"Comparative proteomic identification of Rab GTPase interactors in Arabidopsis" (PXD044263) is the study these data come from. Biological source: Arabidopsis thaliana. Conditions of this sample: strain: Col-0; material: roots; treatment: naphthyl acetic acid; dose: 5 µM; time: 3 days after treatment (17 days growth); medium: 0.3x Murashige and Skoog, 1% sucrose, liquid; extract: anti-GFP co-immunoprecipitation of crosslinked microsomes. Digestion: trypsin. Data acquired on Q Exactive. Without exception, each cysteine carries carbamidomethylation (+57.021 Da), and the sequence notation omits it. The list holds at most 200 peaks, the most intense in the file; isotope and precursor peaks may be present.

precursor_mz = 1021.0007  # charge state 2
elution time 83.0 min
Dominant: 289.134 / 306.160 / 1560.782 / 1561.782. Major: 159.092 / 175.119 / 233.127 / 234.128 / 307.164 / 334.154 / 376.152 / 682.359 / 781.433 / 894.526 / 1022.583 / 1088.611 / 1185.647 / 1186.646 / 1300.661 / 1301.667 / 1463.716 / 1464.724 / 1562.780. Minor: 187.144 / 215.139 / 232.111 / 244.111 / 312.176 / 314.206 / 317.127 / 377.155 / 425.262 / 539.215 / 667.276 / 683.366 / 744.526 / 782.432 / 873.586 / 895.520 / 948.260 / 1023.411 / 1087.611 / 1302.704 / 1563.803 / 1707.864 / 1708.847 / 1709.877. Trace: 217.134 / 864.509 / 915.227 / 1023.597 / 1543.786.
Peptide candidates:
1. WFFPYDYQIVQEIHR (0.99)
Modified residues: none | Intensity explained: 74% | Bond coverage: 11 of 14 | Protein's organism: Arabidopsis thaliana | Measured neutral mass: 2039.987 Da | Residues the ladder does not order: W1-F2, Y7-Q8, Q11-E12
Peak annotations: 175.119 y1+, 312.176 y2+, 425.262 y3+, 682.359 y5+, 781.433 y6+, 894.526 y7+, 1185.647 y9+, 1300.661 y10+, 1463.716 y11+, 1560.782 y12+, 1707.864 y13+, 334.154 b2+, 306.160 a2+, 376.152 int(PYD), 539.215 int(PYDY), 667.276 int(PYDYQ), 159.092 immonium W, 307.164 a2+ 13C, 377.155 int(PYD) 13C, 683.366 y5+ 13C, 782.432 y6+ 13C, 1186.646 y9+ 13C, 1301.667 y10+ 13C, 1464.724 y11+ 13C, 1561.782 y12+ 13C, 1562.780 y12+ 13C2